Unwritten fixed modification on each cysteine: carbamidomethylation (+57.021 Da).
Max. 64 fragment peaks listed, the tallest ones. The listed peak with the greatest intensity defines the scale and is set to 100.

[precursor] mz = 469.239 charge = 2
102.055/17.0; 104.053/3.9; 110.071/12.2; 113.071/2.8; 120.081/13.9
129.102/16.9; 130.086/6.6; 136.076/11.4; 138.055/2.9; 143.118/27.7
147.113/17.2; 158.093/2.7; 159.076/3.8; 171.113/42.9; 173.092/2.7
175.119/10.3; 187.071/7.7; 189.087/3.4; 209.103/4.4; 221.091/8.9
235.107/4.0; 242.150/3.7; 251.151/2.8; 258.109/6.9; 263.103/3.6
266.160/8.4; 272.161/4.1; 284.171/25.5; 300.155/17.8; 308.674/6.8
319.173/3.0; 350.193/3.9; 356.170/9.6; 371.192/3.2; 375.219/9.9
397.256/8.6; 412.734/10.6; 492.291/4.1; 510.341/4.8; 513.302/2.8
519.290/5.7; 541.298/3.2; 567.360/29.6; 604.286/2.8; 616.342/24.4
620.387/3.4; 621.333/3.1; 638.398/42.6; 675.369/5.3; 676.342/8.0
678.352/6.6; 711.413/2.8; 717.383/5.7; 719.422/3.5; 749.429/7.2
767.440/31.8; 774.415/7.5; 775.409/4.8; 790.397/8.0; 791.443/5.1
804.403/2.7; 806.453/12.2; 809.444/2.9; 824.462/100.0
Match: YGTPSIGSR
Match confidence: probable, 90%
Calculated mass: 936.4665 Da; Share of listed intensity explained: 13%; Cleavages seen: 6 of 8; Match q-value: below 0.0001; Observed mass: 936.463 Da
Assigned peaks:
imm. Y	136.076
y1-NH3	158.093
y1	175.119
b2	221.091
y6 2+	308.674
y3	319.173
y7-H2O 2+	350.193
y5	519.290
y6	616.342
y7	717.383
y8	774.415
Looks chimeric with: LGEAGLLHK, charge 2, m/z 469.28; its peaks: y1 147.113, b2 171.113, y2 284.171, b3 300.155, b4 371.192, y3 397.256, y4 510.341, b6 541.298, y5 567.360, y6 638.398, y7 767.440, b8 791.443, y8 824.462

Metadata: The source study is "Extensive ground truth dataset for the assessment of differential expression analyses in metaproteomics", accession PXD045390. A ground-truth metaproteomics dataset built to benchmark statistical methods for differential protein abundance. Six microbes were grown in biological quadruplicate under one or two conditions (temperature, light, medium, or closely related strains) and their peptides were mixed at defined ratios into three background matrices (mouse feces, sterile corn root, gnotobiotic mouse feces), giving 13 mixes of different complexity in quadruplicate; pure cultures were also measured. Protease used: trypsin. These are HCD spectra acquired on Orbitrap Exploris 480.